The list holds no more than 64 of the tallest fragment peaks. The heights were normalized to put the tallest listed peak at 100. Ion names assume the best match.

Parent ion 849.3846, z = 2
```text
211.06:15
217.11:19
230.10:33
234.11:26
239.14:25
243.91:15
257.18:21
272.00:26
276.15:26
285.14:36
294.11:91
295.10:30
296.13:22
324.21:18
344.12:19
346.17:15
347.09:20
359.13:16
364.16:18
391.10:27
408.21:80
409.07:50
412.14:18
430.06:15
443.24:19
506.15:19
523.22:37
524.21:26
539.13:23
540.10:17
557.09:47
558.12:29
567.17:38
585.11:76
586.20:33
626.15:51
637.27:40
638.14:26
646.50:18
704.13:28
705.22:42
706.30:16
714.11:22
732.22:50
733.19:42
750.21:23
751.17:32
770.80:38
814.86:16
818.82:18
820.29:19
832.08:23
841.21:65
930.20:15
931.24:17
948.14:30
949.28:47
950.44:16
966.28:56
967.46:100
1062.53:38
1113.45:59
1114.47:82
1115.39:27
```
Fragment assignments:
| m/z | ion |
|---|---|
| 294.11 | y2 |
| 408.21 | y3 |
| 585.11 | b6 |
| 1113.45 | y9 |
| 966.28 | y8 |
| 732.22 | b7 |
| 705.22 | y12++ |
| 637.27 | y5 |
| 567.17 | b6-H2O |
| 770.80 | y13++ |
| 523.22 | y4 |
| 586.20 | b6 M+1 |
| 391.10 | y3-NH3 |
| 272.00 | b3-H2O |
| 276.15 | y2-H2O |
| 750.21 | y6 |
| 347.09 | b4 |
| 506.15 | y4-NH3 |
| 430.06 | b5-H2O |
Call: ASMGTHFSELNDNFK
Confidence in the match: 0.99
Formula: C73H108N20O25S
Theoretical neutral mass: 1696.7515 Da
Explained intensity: 38%
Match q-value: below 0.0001
Organism: Bacillus subtilis
Observed mass: 1696.755 Da

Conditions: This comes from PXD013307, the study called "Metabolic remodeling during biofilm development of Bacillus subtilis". The sample was prepared from Bacillus subtilis subsp. subtilis NCIB 3610 = ATCC 6051 = DSM 10. The sample: strain: NCIB 3610; material: pellicle biofilm cells; time: 28 h. Proteins were digested with trypsin. Fragmented using HCD. Expect fragment mass errors of up to 0.5 m/z.